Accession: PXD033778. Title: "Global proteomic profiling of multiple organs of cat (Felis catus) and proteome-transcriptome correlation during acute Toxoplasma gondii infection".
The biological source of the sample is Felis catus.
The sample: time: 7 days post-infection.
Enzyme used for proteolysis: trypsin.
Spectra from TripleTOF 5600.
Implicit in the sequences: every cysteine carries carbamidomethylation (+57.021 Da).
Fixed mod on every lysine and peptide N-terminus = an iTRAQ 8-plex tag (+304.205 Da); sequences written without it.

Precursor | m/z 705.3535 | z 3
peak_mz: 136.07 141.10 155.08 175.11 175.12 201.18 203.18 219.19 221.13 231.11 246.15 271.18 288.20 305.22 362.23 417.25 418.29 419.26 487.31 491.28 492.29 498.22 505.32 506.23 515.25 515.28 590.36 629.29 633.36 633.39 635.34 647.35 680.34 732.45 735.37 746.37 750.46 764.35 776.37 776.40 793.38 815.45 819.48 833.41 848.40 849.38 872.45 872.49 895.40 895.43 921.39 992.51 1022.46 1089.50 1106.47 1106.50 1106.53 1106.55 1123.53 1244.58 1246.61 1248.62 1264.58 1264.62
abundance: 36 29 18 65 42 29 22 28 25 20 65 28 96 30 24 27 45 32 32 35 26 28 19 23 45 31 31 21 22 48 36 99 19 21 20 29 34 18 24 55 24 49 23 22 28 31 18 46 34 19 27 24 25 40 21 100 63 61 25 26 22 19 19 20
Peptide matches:
#1 ISQVSSGETEYNPGDAR, 99%
Formula: C81[13C]7H140N25[15N]O34
Matched intensity: 20%
Bonds covered: 10 of 16
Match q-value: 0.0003
Stretches of unproven order: S6-E8, E10-Y11, P13-D15, A16-R17
Peak assignments:
246.15,y2
633.39,b3
515.25,y5
418.29,b1
136.07,Y immonium
487.31,b2-H2O
498.22,y5-NH3
921.39,y8
1022.46,y9
819.48,b5
629.29,y6
732.45,b4
505.32,b2